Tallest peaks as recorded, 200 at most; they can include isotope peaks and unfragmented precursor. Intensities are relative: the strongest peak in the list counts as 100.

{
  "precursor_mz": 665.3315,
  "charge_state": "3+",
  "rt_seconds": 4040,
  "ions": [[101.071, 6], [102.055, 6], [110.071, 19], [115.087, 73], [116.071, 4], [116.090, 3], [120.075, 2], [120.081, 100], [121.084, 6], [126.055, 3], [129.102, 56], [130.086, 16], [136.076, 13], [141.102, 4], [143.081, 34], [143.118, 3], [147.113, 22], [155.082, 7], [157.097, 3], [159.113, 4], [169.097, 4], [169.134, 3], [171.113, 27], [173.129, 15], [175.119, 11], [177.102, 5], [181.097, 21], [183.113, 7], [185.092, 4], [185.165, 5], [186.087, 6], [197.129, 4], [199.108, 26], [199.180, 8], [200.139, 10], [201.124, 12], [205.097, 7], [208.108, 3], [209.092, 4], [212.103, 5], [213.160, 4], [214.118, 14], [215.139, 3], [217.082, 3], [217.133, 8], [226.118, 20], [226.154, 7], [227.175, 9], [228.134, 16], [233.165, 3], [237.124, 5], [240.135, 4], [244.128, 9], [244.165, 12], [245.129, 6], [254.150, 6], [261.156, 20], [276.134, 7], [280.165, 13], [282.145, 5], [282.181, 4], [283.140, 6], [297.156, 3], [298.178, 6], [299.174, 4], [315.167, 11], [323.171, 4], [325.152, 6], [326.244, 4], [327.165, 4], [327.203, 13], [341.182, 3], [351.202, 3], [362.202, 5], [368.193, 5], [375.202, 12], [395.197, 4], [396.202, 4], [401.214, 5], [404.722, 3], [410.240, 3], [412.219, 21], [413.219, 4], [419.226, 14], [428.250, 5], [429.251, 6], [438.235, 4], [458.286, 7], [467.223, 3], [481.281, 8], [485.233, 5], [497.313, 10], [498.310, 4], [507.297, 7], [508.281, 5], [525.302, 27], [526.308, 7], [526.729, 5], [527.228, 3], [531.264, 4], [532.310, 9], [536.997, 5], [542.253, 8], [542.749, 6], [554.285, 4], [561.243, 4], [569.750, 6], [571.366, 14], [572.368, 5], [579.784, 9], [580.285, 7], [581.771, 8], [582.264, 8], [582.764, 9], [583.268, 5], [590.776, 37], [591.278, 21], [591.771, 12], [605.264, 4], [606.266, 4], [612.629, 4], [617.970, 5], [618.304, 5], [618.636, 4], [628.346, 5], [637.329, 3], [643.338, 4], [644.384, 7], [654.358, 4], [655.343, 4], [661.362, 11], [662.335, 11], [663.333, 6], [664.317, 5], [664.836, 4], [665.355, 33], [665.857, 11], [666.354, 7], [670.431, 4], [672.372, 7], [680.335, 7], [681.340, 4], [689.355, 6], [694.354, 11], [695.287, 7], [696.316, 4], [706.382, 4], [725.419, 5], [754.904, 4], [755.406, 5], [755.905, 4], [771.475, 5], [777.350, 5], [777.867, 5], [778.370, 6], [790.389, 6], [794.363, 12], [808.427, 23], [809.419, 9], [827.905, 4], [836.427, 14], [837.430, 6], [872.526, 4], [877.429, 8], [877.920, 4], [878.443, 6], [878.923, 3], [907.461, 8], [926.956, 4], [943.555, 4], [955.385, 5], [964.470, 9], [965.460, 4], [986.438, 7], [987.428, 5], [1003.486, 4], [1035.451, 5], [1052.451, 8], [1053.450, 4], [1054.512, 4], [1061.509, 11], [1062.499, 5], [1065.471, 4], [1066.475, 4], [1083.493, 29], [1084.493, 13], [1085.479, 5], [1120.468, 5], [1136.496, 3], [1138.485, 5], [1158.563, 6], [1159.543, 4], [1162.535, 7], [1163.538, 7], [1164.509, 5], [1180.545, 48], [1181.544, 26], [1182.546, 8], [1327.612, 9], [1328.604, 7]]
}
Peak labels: none
Ranking: no confident match
Measured neutral mass: 1992.973 Da

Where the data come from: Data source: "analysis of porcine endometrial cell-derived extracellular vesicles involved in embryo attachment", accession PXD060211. This one is from Sus scrofa domesticus. Conditions of this sample: strain: primary endometrial cells; material: extracellular vesicles from cell culture medium; medium: DMEM without fetal bovine serum. The protein sample was treated with trypsin for digestion. The mass spectrometer used for acquisition was Q Exactive.